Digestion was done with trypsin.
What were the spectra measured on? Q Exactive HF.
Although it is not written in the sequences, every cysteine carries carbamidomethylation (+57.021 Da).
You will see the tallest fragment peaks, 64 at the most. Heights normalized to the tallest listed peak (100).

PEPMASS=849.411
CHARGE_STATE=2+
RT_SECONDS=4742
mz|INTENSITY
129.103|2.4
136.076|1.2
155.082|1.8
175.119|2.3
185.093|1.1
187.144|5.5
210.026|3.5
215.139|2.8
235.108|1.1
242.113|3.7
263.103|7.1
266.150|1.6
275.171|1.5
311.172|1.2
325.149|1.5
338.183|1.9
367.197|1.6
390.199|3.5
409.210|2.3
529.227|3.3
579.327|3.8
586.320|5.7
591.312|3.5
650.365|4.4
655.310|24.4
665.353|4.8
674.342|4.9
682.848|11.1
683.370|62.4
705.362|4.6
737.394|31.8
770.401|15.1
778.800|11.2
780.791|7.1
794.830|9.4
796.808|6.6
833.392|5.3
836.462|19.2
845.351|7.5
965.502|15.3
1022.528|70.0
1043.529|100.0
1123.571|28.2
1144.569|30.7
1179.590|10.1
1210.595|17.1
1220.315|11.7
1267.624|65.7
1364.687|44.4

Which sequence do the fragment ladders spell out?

A precursor at m/z 849.411 with charge 2+ means a neutral mass of 1696.807 Da.

y series read C-terminus first; origin at water plus a proton (19.018):
y1 175.119: +156.101 = R
y2 338.183: +163.064 = Y
y4 579.327: +241.144 = possibly L/I + Q
y5 650.365: +71.038 = A
y6 737.394: +87.029 = S
y7 836.462: +99.068 = V
y8 965.502: +129.040 = E
y9 1022.528: +57.026 = G
y10 1123.571: +101.043 = T
y11 1210.595: +87.024 = S
y12 1267.624: +57.029 = G
y13 1364.687: +97.063 = P
What is left from the last y ion to MH+: 333.13 = possibly M(+15.99) + W

Result: {333.13}PGSTGEVSA{241.144}YR, incomplete where a mass is shown.

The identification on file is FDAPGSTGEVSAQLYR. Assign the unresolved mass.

FDA weighs 333.132, for the gap of 333.13.
QL weighs 241.143, for the gap of 241.144.
Its calculated mass is 1696.806 Da, and the precursor gives 1696.807.

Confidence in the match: 0.99
Fragment annotation:
y9	1022.528
y12	1267.624
y13	1364.687
y6	737.394
y10	1123.571
y7	836.462
y11	1210.595
y8	965.502
y13^2+	682.848
b2	263.103
y13-NH3^2+	674.342
y5	650.365
y4	579.327
internal PGS	242.113
internal PGSTGE	529.227
y1	175.119
y2	338.183
internal PG	155.082
imm. Y	136.076
a2	235.108